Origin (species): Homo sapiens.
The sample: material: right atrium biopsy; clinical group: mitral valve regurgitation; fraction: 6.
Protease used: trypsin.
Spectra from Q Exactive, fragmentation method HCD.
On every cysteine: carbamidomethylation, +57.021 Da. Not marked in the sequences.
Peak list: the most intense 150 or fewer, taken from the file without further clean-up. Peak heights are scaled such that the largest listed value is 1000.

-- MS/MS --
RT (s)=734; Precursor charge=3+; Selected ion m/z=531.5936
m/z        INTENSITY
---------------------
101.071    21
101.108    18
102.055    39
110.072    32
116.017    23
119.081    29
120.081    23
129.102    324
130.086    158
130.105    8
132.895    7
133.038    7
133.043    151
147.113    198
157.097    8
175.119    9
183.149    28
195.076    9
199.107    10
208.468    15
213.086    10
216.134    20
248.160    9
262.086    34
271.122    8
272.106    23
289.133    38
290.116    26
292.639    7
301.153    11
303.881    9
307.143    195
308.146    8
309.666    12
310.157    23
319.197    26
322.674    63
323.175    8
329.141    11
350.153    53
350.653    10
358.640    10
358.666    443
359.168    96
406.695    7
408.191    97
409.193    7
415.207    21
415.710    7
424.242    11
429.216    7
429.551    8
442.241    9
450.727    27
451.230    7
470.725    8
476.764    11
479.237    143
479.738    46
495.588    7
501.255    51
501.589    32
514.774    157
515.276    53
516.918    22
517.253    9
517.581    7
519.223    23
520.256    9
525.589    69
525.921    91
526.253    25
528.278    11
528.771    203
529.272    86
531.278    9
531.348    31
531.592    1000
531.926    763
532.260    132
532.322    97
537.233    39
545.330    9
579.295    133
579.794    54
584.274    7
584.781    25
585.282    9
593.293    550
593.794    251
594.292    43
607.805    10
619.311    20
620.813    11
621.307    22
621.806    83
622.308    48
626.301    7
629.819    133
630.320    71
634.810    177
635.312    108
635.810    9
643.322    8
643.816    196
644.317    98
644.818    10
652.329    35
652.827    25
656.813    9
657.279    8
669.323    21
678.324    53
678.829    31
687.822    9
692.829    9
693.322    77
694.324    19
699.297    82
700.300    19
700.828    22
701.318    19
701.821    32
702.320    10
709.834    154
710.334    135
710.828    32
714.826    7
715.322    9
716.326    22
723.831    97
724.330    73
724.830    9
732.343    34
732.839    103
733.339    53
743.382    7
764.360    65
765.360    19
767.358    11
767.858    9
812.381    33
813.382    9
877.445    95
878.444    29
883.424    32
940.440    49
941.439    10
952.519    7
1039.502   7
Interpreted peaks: 147.113 y1 +K, 307.143 y2 +C, 408.191 y3 +T, 537.233 y4 +E, 693.322 y6 +GV, 764.360 y7 +A, 877.445 y8 +L, 301.153 b4^2, 716.326 b5 +D, 358.666 b5^2, 415.207 b6^2 +L, 450.727 b7^2 +A, 479.237 b8^2 +G, 528.771 b9^2 +V, 593.293 b10^2 +E, 643.816 b11^2 +T, 723.831 b12^2 +C, 129.102 y1-H2O, 130.086 y1-NH3, 289.133 y2-H2O, 290.116 y2-NH3, 519.223 y4-H2O, 709.834 y12-H2O^2, 424.242 b3-NH3, 584.274 b4-NH3, 292.639 b4-NH3^2, 699.297 b5-NH3, 350.153 b5-NH3^2, 812.381 b6-NH3, 406.695 b6-NH3^2, 883.424 b7-NH3, 940.440 b8-NH3, 470.725 b8-NH3^2, 1039.502 b9-NH3, 520.256 b9-NH3^2, 584.781 b10-NH3^2, 634.810 b11-H2O^2, 714.826 b12-H2O^2, 715.322 b12-NH3^2, 525.589 p-H2O^3, 525.921 p-NH3^3, 531.592 p^3, 157.097 int GV, 262.086 int TC, 101.071 Imm-Q, 101.108 Imm-K, 102.055 Imm-E, 133.043 Imm-C(cam), 130.105 y1-H2O iso1, 308.146 y2 iso1, 350.653 b5-NH3^2 iso1, 359.168 b5^2 iso1, 409.193 y3 iso1, 415.710 b6^2 iso1, 451.230 b7^2 iso1, 479.738 b8^2 iso1, 526.253 p-NH3^3 iso1, 529.272 b9^2 iso1, 531.926 p^3 iso1, 532.260 p^3 iso2, 585.282 b10-NH3^2 iso1, 593.794 b10^2 iso1, 594.292 b10^2 iso2, 635.312 b11-H2O^2 iso1, 635.810 b11-H2O^2 iso2, 644.317 b11^2 iso1, 644.818 b11^2 iso2, 694.324 y6 iso1, 700.300 b5-NH3 iso1, 710.334 y12-H2O^2 iso1, 724.330 b12^2 iso1, 724.830 b12^2 iso2, 765.360 y7 iso1, 813.382 b6-NH3 iso1, 878.444 y8 iso1, 941.439 b8-NH3 iso1
Possible peptides:
1) RRQCDLAGVETCK (0.99)
PTMs: only the fixed ones
Molecular formula: C62H109N23O22S2
Calculated mass: 1591.7559 Da
Matched intensity: 78%
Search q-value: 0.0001
Protein: Leucine carboxyl methyltransferase 1 (LCMT1, Q9UIC8)
Species: Homo sapiens
Residues the ladder does not order: R1-C4